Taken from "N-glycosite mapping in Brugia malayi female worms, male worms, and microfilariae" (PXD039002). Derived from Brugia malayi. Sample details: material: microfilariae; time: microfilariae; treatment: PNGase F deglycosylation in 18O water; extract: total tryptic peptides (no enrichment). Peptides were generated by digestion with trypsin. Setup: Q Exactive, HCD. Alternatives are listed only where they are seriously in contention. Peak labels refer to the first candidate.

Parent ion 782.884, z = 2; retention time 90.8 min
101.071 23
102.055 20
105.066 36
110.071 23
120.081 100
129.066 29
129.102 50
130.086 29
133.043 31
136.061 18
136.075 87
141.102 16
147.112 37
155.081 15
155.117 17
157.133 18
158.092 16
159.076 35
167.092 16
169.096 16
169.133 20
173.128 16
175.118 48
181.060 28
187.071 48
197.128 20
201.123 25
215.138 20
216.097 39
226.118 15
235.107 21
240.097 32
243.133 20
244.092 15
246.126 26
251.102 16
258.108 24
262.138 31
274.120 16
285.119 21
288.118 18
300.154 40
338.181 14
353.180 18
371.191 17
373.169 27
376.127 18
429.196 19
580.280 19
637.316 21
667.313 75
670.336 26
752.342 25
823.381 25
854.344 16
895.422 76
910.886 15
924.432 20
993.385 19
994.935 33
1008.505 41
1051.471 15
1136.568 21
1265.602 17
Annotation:
ion	m/z
y1 +R	175.118
y2 +Y	338.181
y5 +GNA	580.280
y6 +S	667.313
y8 +ID	895.422
y9 +L	1008.505
y10 +Q	1136.568
y11 +E	1265.602
b2 +DA	187.071
b3 +I	300.154
b4 +E	429.196
b6 +QL	670.336
y1-NH3	158.092
a2	159.076
int(IEQ-H2O)	353.180
int(IEQ)	371.191
int(IDSG)	373.169
imm. Q	101.071
imm. E	102.055
imm. Y	136.075
Call: DAIEQLIDSGNAYR
Probability correct: 0.99
Intensity explained: 39%
Bonds covered: 9 of 13
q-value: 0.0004
Source protein: Nondiscriminating glutamyl-tRNA synthetase EARS2, mitochondrial (Bma-ears-2, A0A4E9F3M9)
Protein positions: 116-129
Protein's organism: Brugia malayi